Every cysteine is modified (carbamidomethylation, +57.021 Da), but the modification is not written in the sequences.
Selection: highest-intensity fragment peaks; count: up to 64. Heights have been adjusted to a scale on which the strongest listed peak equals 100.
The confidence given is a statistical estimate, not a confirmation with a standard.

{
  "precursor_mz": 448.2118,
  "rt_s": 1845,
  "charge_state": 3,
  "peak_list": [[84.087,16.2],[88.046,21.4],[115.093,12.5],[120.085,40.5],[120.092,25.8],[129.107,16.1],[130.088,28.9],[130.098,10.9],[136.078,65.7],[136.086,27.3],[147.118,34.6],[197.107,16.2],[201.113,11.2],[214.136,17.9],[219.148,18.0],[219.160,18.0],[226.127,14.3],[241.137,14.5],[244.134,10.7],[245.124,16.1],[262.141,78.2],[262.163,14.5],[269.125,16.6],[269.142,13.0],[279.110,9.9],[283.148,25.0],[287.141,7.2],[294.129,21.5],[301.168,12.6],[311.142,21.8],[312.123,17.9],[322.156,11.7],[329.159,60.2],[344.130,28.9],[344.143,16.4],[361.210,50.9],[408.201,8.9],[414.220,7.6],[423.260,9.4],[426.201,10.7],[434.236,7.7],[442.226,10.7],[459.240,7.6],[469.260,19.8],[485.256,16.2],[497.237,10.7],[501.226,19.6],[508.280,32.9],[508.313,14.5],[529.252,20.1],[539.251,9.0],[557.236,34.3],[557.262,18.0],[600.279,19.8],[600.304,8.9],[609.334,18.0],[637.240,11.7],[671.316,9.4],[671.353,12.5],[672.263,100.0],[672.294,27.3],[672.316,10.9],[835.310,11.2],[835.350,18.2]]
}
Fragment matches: y1 147.12, y2 262.14, y3 361.21, y4 508.28, y5 671.35, b3 329.16, b4 426.20, b5 557.26, b6 672.26, b7 835.35, y1-17 130.09, y2-18 244.13, y2-17 245.12, b3-18 311.14, b3-17 312.12, b4-18 408.20, b5-18 539.25, a3 301.17, a5 529.25, int(GR) 214.14, int(PMD) 344.13, int(GRPM) 442.23, Y immonium 136.08
Peptide: DGRPMDYFVDK
Confidence: near certain
PTMs: none
Explained intensity: 51%
Protein's organism: Helicobacter pylori
Measured neutral mass: 1341.614 Da
Order not fixed by the main ion series: D1-R3

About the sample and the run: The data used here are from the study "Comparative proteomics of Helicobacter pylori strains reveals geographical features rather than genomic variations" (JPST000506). Sample details: organism: Helicobacter pylori. Digestion: trypsin.